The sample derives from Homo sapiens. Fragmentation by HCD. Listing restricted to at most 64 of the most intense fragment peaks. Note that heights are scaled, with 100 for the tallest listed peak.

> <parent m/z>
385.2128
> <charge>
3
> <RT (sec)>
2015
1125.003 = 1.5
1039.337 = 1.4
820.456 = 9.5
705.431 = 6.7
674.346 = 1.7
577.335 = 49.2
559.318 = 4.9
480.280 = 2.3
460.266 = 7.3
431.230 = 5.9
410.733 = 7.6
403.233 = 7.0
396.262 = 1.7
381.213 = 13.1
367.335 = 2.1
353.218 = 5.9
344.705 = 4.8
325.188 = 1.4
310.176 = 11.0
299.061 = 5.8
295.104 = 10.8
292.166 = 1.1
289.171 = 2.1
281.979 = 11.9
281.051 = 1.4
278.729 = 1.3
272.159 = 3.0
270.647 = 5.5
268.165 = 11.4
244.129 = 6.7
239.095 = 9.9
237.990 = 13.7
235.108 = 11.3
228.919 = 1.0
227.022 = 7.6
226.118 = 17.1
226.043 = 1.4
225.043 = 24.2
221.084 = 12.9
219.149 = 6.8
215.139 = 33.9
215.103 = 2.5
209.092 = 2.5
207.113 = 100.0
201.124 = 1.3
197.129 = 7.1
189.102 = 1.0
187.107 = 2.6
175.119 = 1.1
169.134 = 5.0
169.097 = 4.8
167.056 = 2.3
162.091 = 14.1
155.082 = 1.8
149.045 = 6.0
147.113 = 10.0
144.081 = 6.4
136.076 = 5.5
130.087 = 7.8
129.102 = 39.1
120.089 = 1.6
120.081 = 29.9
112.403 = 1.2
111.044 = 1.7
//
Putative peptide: SFVDKPVAYK
Confidence in the match: almost certain, 99%
Molecular formula: C55H84N12O15 | Calculated monoisotopic mass: 1152.6179 Da | Matched intensity: 61% | Cleavages seen: 8 of 9 | Protein match: TATA box-binding protein-associated factor RNA polymerase I subunit B (TAF1B, Q53T94) | Residues: 436-445 | Protein's organism: Homo sapiens | Measured neutral mass: 1152.617 Da | Order taken from the database: S1-F2
What each peak is: 147.113 (y1), 310.176 (y2), 381.213 (y3), 480.280 (y4), 577.335 (y5), 289.171 (y5 2+), 705.431 (y6), 353.218 (y6 2+), 820.456 (y7), 410.733 (y7 2+), 460.266 (y8 2+), 235.108 (b2), 674.346 (b6), 129.102 (y1-H2O), 130.087 (y1-NH3), 292.166 (y2-H2O), 344.705 (y6-NH3 2+), 207.113 (a2), 169.134 (int. PV-CO), 187.107 (int. VD-CO), 197.129 (int. PV), 215.103 (int. VD), 244.129 (int. DK), 268.165 (int. PVA), 396.262 (int. KPVA), 431.230 (int. PVAY), 120.081 (imm. F), 136.076 (imm. Y)